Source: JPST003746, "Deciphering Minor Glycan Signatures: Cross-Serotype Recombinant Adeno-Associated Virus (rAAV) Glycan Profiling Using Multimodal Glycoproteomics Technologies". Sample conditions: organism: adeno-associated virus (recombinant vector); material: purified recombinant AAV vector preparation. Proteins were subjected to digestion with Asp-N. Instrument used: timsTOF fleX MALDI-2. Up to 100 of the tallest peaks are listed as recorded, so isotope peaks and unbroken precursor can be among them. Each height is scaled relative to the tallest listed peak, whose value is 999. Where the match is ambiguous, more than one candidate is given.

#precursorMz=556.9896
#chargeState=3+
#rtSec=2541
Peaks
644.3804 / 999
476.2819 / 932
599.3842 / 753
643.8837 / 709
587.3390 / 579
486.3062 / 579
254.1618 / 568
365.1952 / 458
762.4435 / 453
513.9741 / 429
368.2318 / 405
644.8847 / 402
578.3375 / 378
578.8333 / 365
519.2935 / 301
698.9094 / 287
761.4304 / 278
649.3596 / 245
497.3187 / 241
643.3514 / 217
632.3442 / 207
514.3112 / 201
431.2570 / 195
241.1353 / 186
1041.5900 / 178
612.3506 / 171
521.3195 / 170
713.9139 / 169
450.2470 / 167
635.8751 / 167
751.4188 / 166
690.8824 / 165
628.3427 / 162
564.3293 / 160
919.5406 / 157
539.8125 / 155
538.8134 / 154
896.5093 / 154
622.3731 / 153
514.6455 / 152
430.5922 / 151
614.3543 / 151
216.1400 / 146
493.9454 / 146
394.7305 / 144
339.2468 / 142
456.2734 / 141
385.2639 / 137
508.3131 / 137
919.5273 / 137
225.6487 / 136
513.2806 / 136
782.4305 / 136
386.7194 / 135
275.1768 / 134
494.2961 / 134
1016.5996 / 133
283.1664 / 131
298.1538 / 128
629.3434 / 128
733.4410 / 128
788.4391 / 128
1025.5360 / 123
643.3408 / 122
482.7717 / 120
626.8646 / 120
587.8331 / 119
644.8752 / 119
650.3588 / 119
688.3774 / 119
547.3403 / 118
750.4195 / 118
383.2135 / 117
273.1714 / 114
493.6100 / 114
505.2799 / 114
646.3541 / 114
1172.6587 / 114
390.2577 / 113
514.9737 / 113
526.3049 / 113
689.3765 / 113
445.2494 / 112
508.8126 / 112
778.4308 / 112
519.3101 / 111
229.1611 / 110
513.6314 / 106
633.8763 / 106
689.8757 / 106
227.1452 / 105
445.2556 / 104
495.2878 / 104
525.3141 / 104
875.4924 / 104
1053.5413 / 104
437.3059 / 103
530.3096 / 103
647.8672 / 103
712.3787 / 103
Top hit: EPRPIGTRYLTRPL
Confidence in the match: very high
Modified residues: none
Molecular formula: C75H125N23O20
Theoretical neutral mass: 1667.9471 Da
Error: -0.1 ppm
Share of listed intensity explained: 35%
Specificity: one end was not made by the enzyme
Order taken from the database: P2-R3, P4-I5, G6-T7, R12-L14
Ions assigned:
m/z 365.1952: b3-H2O
m/z 368.2318: y3-NH3
m/z 385.2639: y3
m/z 445.2556: b8-H2O++
m/z 486.3062: y4
m/z 513.9741: y13+++
m/z 514.3112: y13+++ M+1
m/z 514.6455: y13+++ M+2
m/z 521.3195: internal PRPIG
m/z 525.3141: internal PIGTR
m/z 530.3096: y9-NH3++
m/z 538.8134: y9++
m/z 599.3842: y5
m/z 632.3442: b6-H2O
m/z 643.8837: y11++
m/z 644.3804: y11++ M+1
m/z 644.8847: y11++ M+2
m/z 688.3774: internal PIGTRY
m/z 751.4188: b7
m/z 762.4435: y6
m/z 1053.5413: b9-NH3
m/z 1172.6587: y10-NH3